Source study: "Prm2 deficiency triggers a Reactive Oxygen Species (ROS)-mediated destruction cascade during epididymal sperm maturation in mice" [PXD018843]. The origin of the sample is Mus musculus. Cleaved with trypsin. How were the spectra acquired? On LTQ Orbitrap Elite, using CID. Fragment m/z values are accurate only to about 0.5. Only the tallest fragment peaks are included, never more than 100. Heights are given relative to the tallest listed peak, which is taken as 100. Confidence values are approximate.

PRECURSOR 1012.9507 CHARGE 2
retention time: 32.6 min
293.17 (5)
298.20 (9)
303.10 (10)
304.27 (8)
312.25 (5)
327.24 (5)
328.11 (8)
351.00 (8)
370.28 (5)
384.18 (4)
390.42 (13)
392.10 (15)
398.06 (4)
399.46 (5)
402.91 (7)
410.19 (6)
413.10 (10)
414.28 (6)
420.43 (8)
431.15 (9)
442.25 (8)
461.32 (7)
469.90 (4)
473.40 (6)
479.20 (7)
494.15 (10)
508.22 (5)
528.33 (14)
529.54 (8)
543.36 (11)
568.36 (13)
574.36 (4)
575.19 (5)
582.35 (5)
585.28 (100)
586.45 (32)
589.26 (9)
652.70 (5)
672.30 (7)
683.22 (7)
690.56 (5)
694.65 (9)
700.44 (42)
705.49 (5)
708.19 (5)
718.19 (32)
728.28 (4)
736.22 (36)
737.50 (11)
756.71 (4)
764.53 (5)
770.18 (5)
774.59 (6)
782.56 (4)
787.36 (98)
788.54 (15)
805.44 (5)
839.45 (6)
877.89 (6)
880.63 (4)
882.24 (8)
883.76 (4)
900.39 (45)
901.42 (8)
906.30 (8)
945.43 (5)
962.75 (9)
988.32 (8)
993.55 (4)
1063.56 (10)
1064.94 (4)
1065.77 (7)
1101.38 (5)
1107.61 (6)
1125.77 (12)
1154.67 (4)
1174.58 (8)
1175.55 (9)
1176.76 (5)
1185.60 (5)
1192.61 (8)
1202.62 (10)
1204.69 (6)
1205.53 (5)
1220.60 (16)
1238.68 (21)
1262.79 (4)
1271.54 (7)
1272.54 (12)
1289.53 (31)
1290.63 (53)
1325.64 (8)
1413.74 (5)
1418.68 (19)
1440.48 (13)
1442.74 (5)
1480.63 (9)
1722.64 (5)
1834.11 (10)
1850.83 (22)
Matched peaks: 303.10 = y(2), 431.15 = y(3), 528.33 = y(4), 585.28 = y(5), 700.44 = y(6), 787.36 = y(7), 900.39 = y(8), 1063.56 = y(9), 1192.61 = y(10), 1289.53 = y(11), 1418.68 = y(12), 736.22 = b(7), 1238.68 = b(11), 1325.64 = b(12), 1440.48 = b(13), 1722.64 = b(16), 1850.83 = b(17), 413.10 = y(3)-H2O, 568.36 = y(5)-NH3, 683.22 = y(6)-NH3, 1174.58 = y(10)-H2O, 1175.55 = y(10)-NH3, 1271.54 = y(11)-H2O, 1272.54 = y(11)-NH3, 327.24 = b(4)-H2O, 328.11 = b(4)-NH3, 442.25 = b(5)-H2O, 589.26 = b(6)-H2O, 718.19 = b(7)-H2O, 1220.60 = b(11)-H2O, 708.19 = a(7), 805.44 = a(8), 586.45 = y(5) 13C, 788.54 = y(7) 13C, 901.42 = y(8) 13C
Candidates: {"GTSVDM[+15.9949]EPEYISDGPQQR": "99%"}
Mods: oxidation on M6
Chemical formula: C83H129N23O34S
Calculated monoisotopic mass: 2023.8793 Da
Backbone bonds with an ion: 12 of 17
Protein match: Cytosolic 5'-nucleotidase 1B (Nt5c1b, Q91YE9)
Organism: Mus musculus
Measured neutral mass: 2023.887 Da
Cleavage: one end was not made by the enzyme
Order not shown by the fragments: G1-M6